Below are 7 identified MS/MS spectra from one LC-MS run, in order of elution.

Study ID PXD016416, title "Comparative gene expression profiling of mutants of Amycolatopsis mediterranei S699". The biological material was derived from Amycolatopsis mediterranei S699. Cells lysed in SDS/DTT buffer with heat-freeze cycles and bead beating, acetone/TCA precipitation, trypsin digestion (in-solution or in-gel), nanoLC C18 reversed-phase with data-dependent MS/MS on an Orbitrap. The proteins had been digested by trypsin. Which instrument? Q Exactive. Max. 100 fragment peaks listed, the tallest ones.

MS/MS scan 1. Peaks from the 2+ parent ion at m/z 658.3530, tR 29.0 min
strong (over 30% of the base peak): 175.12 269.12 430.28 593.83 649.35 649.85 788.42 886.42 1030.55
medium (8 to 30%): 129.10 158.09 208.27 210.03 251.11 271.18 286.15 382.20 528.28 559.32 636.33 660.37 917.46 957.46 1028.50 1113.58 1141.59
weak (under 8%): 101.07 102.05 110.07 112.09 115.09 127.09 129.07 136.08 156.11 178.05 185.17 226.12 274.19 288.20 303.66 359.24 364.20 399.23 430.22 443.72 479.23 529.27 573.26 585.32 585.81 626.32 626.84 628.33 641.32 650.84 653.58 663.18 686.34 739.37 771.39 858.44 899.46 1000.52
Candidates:
1. ERIEQTEAALR | 0.99
Modified residues: none
Formula: C54H94N18O20
Precursor mass error: +1.7 ppm
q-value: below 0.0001
Measured neutral mass: 1314.691 Da
Assignments: 101.07 = imm(Q), 102.05 = a(1), 112.09 = imm(R-NH3), 158.09 = y(1)-NH3, 175.12 = y(1), 269.12 = b(2)-NH3, 271.18 = y(2)-NH3, 286.15 = b(2), 288.20 = y(2), 359.24 = y(3), 382.20 = b(3)-NH3, 399.23 = b(3), 430.28 = y(4), 443.72 = b(7)^2, 479.23 = b(8)^2, 528.28 = b(4), 559.32 = y(5), 585.32 = y(10)-NH3^2, 593.83 = y(10)^2, 649.35 = parent-H2O^2, 649.85 = parent-NH3^2, 660.37 = y(6), 739.37 = b(6)-H2O, 771.39 = y(7)-NH3, 788.42 = y(7), 886.42 = b(7), 899.46 = y(8)-H2O, 917.46 = y(8), 957.46 = b(8), 1028.50 = b(9), 1030.55 = y(9), 1141.59 = b(10)

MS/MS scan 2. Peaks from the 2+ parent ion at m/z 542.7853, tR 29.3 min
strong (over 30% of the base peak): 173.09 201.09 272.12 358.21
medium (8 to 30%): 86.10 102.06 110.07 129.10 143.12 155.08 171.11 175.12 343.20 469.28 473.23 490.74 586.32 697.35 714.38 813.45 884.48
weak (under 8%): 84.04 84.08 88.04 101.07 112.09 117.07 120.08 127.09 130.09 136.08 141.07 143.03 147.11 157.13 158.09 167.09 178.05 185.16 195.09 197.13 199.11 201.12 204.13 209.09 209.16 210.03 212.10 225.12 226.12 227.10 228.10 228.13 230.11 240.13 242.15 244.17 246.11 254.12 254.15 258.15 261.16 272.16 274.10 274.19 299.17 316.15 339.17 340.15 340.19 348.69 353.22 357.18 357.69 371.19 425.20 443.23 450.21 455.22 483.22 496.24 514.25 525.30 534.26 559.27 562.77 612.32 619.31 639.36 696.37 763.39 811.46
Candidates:
1. AEAVQLDPGGK | 0.99
Modified residues: none
Formula: C46H77N13O17
Precursor mass error: +0.0 ppm
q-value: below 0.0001
Measured neutral mass: 1083.556 Da
Assignments: 84.04 = imm(E-H2O), 84.08 = imm(K-NH3), 86.10 = imm(L/I), 88.04 = imm(D), 101.07 = imm(Q), 102.06 = imm(E), 127.09 = internal PG-CO, 129.10 = y(1)-H2O, 130.09 = y(1)-NH3, 143.12 = internal AV-CO, 147.11 = y(1), 155.08 = internal PG, 171.11 = internal AV, 173.09 = a(2), 201.09 = b(2), 204.13 = y(2), 212.10 = internal PGG, 228.13 = internal VQ, 242.15 = internal QL, 254.12 = b(3)-H2O, 261.16 = y(3), 272.12 = b(3), 299.17 = internal AVQ, 340.19 = y(4)-H2O, 343.20 = a(4), 348.69 = y(7)-H2O^2, 357.18 = internal QLD, 357.69 = y(7)^2, 358.21 = y(4), 371.19 = b(4), 473.23 = y(5), 586.32 = y(6), 696.37 = y(7)-H2O, 697.35 = y(7)-NH3, 714.38 = y(7), 813.45 = y(8), 884.48 = y(9)

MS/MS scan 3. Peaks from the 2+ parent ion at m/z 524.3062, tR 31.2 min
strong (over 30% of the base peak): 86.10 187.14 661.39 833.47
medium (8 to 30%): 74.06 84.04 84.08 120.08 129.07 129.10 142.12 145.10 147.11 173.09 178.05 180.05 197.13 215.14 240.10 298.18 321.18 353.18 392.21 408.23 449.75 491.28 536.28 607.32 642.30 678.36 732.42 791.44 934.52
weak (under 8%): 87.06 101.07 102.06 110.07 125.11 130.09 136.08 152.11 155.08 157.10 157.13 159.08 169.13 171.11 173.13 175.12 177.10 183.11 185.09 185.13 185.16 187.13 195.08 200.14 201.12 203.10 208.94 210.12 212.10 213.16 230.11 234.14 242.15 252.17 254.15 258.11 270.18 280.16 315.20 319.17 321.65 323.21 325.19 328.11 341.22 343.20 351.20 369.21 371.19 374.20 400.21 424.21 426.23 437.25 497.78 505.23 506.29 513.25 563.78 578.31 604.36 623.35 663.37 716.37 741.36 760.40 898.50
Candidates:
1. LTTAGIVASSK | 0.99
Modified residues: none
Formula: C45H82N12O16
Precursor mass error: +0.6 ppm
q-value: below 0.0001
Measured neutral mass: 1046.598 Da
Assignments: 74.06 = imm(T), 84.08 = imm(K-NH3), 86.10 = imm(L/I), 101.07 = internal AG-CO, 129.07 = internal AG, 129.10 = y(1)-H2O, 130.09 = y(1)-NH3, 145.10 = internal TA-CO, 147.11 = y(1), 155.08 = internal TA-H2O, 159.08 = internal AS, 171.11 = internal GI, 173.09 = internal TA, 185.09 = internal TT-H2O, 185.16 = internal IV-CO, 187.14 = a(2), 197.13 = b(2)-H2O, 203.10 = internal TT, 212.10 = internal TAG-H2O, 213.16 = internal IV, 215.14 = b(2), 230.11 = internal TAG, 234.14 = y(2), 242.15 = internal AGI, 270.18 = internal GIV, 298.18 = b(3)-H2O, 321.18 = y(3), 341.22 = internal AGIV, 343.20 = internal TAGI, 369.21 = b(4)-H2O, 374.20 = y(4)-H2O, 392.21 = y(4), 408.23 = y(9)-H2O^2, 426.23 = b(5)-H2O, 491.28 = y(5), 604.36 = y(6), 661.39 = y(7), 732.42 = y(8), 833.47 = y(9), 934.52 = y(10)

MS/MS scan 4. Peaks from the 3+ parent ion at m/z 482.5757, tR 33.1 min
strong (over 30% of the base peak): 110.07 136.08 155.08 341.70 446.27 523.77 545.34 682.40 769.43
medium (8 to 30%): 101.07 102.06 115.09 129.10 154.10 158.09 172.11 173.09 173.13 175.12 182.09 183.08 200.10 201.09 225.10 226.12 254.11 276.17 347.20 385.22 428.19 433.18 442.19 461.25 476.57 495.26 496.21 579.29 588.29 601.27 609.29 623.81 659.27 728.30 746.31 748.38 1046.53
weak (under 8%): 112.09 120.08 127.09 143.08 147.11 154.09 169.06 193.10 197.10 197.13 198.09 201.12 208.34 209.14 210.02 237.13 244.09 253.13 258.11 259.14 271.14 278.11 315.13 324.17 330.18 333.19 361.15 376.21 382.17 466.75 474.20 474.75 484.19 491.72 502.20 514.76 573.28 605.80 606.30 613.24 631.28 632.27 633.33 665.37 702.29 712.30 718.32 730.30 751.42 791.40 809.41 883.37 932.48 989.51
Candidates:
1. QAAEGGYSHVVATR | 0.99
Modified residues: none
Formula: C61H96N20O21
Precursor mass error: -0.4 ppm
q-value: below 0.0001
Measured neutral mass: 1444.705 Da
Assignments: 101.07 = a(1), 102.06 = imm(E), 110.07 = imm(H), 112.09 = imm(R-NH3), 115.09 = internal AA-CO, 136.08 = imm(Y), 143.08 = internal AA, 155.08 = internal AT-H2O, 158.09 = y(1)-NH3, 172.11 = a(2), 173.09 = internal AT, 175.12 = y(1), 182.09 = b(2)-H2O, 183.08 = b(2)-NH3, 197.10 = internal SH-CO, 200.10 = b(2), 201.09 = internal AE, 209.14 = internal HV-CO, 225.10 = internal SH, 237.13 = internal HV, 244.09 = internal EGG, 253.13 = b(3)-H2O, 254.11 = b(3)-NH3, 258.11 = internal AEG, 259.14 = y(2)-NH3, 271.14 = b(3), 276.17 = y(2), 278.11 = internal GGY, 315.13 = internal AEGG, 324.17 = internal SHV, 330.18 = y(3)-NH3, 333.19 = y(6)-NH3^2, 341.70 = y(6)^2, 347.20 = y(3), 376.21 = y(7)-H2O^2, 382.17 = b(4)-H2O, 385.22 = y(7)^2, 442.19 = b(9)-H2O^2, 446.27 = y(4), 466.75 = y(8)^2, 476.57 = parent-H2O^3, 491.72 = b(10)-H2O^2, 495.26 = y(9)^2, 514.76 = y(10)-H2O^2, 523.77 = y(10)^2, 545.34 = y(5), 579.29 = y(11)-H2O^2, 588.29 = y(11)^2, 623.81 = y(12)^2, 659.27 = b(7)-H2O, 665.37 = y(6)-NH3, 682.40 = y(6), 746.31 = b(8)-H2O, 751.42 = y(7)-H2O, 769.43 = y(7), 883.37 = b(9)-H2O, 989.51 = y(9), 1046.53 = y(10)

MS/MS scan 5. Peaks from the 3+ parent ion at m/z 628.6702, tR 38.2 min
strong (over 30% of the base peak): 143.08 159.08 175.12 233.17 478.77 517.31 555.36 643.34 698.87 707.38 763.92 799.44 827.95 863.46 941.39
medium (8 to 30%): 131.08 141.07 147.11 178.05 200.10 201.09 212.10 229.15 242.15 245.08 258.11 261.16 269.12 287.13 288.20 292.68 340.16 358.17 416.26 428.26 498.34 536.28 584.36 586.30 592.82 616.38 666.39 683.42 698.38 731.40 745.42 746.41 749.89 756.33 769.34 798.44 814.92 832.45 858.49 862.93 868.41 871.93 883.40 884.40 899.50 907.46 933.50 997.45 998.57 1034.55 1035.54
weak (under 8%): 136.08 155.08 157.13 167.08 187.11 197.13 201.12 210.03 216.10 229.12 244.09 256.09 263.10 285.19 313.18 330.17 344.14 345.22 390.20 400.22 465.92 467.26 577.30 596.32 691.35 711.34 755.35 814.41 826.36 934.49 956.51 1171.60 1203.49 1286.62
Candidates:
1. ASAGALQTLDVASDRPGVR | 0.99
Modified residues: none
Formula: C78H134N26O28
Precursor mass error: +1.4 ppm
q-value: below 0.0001
Measured neutral mass: 1882.989 Da
Assignments: 131.08 = a(2), 141.07 = b(2)-H2O, 155.08 = internal PG, 159.08 = b(2), 175.12 = y(1), 200.10 = internal AGA, 201.12 = internal LD-CO, 212.10 = b(3)-H2O, 216.10 = internal SAG, 229.12 = internal LD, 242.15 = internal LQ, 269.12 = b(4)-H2O, 287.13 = b(4), 292.68 = y(5)^2, 340.16 = b(5)-H2O, 358.17 = b(5), 428.26 = y(4), 478.77 = y(9)^2, 536.28 = y(10)^2, 584.36 = y(5), 592.82 = y(11)^2, 643.34 = y(12)^2, 698.87 = y(13)-NH3^2, 707.38 = y(13)^2, 763.92 = y(14)^2, 799.44 = y(15)^2, 827.95 = y(16)^2, 863.46 = y(17)^2
Likely co-fragmented peptide: AADEVIDHTTTDVTAAVR [z=3] - 143.08 = b(2), 258.11 = b(3), 345.22 = y(3), 416.26 = y(4), 517.31 = y(5), 616.38 = y(6), 832.45 = y(8), 933.50 = y(9), 1034.55 = y(10)

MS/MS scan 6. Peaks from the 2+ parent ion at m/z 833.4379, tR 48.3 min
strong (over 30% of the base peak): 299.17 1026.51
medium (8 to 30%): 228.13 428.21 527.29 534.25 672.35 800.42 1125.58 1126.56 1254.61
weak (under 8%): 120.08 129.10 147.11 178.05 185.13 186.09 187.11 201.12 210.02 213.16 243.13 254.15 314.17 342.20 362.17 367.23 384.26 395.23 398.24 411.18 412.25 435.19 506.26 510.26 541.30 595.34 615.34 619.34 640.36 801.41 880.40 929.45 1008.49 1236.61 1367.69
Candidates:
1. INAIEVPEGAGPELEK | 0.99
Modified residues: none
Formula: C73H120N18O26
Precursor mass error: -0.5 ppm
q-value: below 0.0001
Measured neutral mass: 1664.861 Da
Assignments: 129.10 = y(1)-H2O, 147.11 = y(1), 185.13 = internal AI, 186.09 = internal NA, 228.13 = b(2), 243.13 = internal IE, 299.17 = b(3), 314.17 = internal AIE, 342.20 = internal IEV, 384.26 = a(4), 395.23 = b(4)-NH3, 412.25 = b(4), 428.21 = internal NAIE, 541.30 = b(5), 615.34 = y(5), 640.36 = b(6), 672.35 = y(6), 800.42 = y(8), 929.45 = y(9), 1008.49 = y(10)-H2O, 1026.51 = y(10), 1125.58 = y(11), 1236.61 = y(12)-H2O, 1254.61 = y(12), 1367.69 = y(13)

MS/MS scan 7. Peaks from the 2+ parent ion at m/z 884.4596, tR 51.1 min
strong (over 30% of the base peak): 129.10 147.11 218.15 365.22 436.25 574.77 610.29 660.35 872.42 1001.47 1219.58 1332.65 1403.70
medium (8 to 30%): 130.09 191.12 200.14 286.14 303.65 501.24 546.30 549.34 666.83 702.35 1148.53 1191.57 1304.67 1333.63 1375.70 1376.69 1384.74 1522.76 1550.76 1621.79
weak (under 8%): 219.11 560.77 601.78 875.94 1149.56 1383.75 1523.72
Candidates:
1. RFLENPDEFALAFAK | 0.99
Modified residues: none
Formula: C83H122N20O23
Precursor mass error: +3.1 ppm
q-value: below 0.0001
Measured neutral mass: 1766.905 Da
Assignments: 129.10 = y(1)-H2O, 130.09 = y(1)-NH3, 147.11 = y(1), 191.12 = internal FA-CO, 200.14 = y(2)-H2O, 218.15 = y(2), 219.11 = internal FA, 365.22 = y(3), 436.25 = y(4), 501.24 = b(8)^2, 546.30 = b(4), 549.34 = y(5), 574.77 = b(9)^2, 601.78 = b(10)-NH3^2, 610.29 = b(10)^2, 660.35 = b(5), 666.83 = b(11)^2, 702.35 = b(12)^2, 872.42 = b(7), 875.94 = parent-NH3^2, 1001.47 = b(8), 1148.53 = b(9), 1191.57 = a(10), 1219.58 = b(10), 1304.67 = a(11), 1332.65 = b(11), 1333.63 = y(12)-H2O, 1375.70 = a(12), 1403.70 = b(12), 1522.76 = a(13), 1550.76 = b(13), 1621.79 = b(14)